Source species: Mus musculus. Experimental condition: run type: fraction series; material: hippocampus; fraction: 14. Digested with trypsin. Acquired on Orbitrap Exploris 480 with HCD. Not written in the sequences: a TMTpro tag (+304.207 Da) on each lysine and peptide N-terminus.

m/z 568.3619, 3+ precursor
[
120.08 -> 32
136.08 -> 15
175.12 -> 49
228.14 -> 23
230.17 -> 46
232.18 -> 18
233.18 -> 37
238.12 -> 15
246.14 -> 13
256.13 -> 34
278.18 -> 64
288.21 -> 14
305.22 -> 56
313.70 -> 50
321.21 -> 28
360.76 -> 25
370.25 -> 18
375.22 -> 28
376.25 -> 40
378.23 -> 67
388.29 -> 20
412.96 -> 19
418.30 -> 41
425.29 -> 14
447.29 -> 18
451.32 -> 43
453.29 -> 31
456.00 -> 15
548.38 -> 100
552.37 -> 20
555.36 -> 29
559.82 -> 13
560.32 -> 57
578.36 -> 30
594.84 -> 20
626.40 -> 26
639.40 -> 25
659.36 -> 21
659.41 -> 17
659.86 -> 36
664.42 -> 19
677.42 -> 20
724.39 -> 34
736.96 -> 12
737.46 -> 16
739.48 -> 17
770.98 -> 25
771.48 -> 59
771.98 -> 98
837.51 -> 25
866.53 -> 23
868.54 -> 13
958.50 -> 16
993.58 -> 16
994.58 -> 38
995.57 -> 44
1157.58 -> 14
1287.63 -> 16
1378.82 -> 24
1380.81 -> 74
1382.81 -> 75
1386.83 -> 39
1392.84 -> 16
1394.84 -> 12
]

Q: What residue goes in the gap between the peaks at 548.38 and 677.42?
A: gap=129.04; residue=glutamate (E); residue mass=129.04

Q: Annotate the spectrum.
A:
451.32  y1 +K
548.38  y2 +P
677.42  y3 +E
555.36  y4++ +K
664.42  y6++ +AF
376.25  b1 +A
447.29  b2 +A
578.36  b5++ +FKE
659.41  y3-H2O
120.08  Imm-F
305.22  whole tag

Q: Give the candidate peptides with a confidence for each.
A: AAFKEPK
Confidence in the match: good

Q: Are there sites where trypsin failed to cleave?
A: The peptide has 1, after K4.

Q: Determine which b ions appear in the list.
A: b1, b2 and b5.